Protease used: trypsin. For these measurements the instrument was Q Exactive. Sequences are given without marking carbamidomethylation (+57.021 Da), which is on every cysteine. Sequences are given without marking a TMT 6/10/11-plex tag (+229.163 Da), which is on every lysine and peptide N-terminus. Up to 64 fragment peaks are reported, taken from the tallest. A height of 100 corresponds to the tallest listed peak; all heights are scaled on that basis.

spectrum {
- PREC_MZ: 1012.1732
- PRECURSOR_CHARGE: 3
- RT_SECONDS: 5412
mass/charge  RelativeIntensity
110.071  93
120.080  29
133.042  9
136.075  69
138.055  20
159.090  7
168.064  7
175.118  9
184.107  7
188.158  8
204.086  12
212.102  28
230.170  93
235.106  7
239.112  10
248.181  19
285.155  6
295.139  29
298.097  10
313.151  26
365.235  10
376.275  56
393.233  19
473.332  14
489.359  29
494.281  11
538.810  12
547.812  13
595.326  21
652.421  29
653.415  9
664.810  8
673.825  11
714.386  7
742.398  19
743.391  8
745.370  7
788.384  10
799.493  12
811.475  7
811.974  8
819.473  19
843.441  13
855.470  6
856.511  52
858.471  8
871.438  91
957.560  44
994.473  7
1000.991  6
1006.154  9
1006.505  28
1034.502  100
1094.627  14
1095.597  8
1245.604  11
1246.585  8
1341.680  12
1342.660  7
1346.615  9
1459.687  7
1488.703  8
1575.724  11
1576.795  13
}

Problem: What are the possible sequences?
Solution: YTTFEYPNTISFSCHTGFYLK (prob. 99%)

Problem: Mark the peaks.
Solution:
imm H	110.071
imm F	120.080
imm C(cam)	133.042
imm Y	136.075
internal PN-CO	184.107
internal PN	212.102
cleaved tag	230.170
internal SF	235.106
internal HT	239.112
internal PNT-H2O	295.139
internal CH	298.097
internal PNT	313.151
a1+	365.235
y1+	376.275
b1+	393.233
y2+	489.359
b2+	494.281
y7-H2O++	538.810
y7++	547.812
b3+	595.326
y3+	652.421
b4+	742.398
y4+	799.493
a5+	843.441
y5+	856.511
b5+	871.438
y6+	957.560
precursor-NH3+++	1006.505
b6+	1034.502
y7+	1094.627
b8+	1245.604
y9+	1341.680

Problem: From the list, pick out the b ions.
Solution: b1, b2, b3, b4, b5, b6 and b8.